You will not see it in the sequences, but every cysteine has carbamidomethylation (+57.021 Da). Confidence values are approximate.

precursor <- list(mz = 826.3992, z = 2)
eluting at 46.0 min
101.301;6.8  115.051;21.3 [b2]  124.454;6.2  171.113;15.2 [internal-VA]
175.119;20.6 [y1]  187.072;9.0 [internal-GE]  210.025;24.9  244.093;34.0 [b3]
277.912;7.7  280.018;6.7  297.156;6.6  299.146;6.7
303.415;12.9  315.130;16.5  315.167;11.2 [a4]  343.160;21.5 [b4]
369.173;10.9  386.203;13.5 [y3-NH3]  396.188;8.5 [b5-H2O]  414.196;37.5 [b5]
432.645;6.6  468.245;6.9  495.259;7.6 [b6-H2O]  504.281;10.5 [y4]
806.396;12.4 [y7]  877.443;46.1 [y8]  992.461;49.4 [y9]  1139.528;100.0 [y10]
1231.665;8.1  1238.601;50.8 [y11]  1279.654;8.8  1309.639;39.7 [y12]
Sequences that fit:
1. GGEVAVFDATNSTLDR: near certain, 99%
Modifications: none
Elemental formula: C69H110N20O27
Theoretical neutral mass: 1650.7849 Da
Bonds covered: 10 of 15
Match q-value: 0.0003
Stretches of unproven order: T10-S12, T13-D15

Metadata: Protease used: trypsin. Recorded with HCD fragmentation (instrument: Q Exactive).